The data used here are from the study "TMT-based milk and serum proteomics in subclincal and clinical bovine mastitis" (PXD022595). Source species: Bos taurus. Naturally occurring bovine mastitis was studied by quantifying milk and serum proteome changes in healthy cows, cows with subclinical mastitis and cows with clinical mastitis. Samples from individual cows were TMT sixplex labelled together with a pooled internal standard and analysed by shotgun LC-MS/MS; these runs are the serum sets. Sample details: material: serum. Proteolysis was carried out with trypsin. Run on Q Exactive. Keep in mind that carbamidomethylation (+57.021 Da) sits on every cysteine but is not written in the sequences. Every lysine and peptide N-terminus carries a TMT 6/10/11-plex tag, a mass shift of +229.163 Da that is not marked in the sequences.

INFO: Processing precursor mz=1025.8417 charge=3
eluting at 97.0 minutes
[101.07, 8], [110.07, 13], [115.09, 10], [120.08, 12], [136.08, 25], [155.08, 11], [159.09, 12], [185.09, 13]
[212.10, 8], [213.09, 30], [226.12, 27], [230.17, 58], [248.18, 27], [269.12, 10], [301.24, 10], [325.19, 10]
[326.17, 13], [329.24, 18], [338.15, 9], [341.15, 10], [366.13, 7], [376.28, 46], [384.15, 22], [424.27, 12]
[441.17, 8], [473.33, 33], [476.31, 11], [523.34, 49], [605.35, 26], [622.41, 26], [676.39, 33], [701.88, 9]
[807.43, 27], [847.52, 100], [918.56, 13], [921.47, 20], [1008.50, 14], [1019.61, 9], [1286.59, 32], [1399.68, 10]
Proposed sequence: VFEAMNSYDLGCGPGGGDTAPQVFK
Estimated probability: 0.99
Modified residues: only the fixed ones
Precursor mass error: +4.9 ppm
Explained intensity: 78%
Assigned peaks:
376.28,y1 +K
523.34,y2 +F
622.41,y3 +V
847.52,y5 +PQ
424.27,y5(2+)
918.56,y6 +A
1019.61,y7 +T
701.88,y12(2+)
329.24,b1 +V
476.31,b2 +F
605.35,b3 +E
676.39,b4 +A
807.43,b5 +M
921.47,b6 +N
1008.50,b7 +S
1286.59,b9 +YD
1399.68,b10 +L
301.24,a1
155.08,GP internal
212.10,GPG internal
226.12,PQ internal
269.12,GPGG internal
325.19,PQV internal
384.15,PGGGD internal
101.07,Imm-Q
120.08,Imm-F
136.08,Imm-Y
230.17,intact tag